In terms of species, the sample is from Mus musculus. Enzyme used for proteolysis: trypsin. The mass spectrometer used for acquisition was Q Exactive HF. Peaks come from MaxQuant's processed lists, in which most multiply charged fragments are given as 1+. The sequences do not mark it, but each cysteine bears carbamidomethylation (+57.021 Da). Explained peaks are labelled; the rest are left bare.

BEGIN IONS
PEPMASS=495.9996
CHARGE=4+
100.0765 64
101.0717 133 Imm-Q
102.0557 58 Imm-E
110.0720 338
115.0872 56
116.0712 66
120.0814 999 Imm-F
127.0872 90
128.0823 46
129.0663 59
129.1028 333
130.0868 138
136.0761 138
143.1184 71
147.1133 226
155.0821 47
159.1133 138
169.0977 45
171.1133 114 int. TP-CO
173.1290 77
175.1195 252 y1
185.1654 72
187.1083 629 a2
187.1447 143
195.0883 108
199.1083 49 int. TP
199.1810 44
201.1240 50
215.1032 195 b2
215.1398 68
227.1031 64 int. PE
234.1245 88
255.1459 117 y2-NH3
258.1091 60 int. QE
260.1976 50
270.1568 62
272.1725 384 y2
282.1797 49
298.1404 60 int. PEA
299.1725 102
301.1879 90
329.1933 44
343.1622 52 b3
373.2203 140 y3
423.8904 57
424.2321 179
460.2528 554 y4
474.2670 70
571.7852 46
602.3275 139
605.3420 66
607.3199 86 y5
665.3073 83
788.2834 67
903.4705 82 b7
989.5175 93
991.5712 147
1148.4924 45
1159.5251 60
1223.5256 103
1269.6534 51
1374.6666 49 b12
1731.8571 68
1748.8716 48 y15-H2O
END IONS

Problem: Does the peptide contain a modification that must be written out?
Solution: No, none.

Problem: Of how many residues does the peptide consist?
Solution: The peptide is 17 residues long.

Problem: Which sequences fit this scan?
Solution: DVQEFRKPEASSFSTPR (0.99)

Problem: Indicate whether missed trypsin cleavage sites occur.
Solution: Number missed: 1, directly after R6.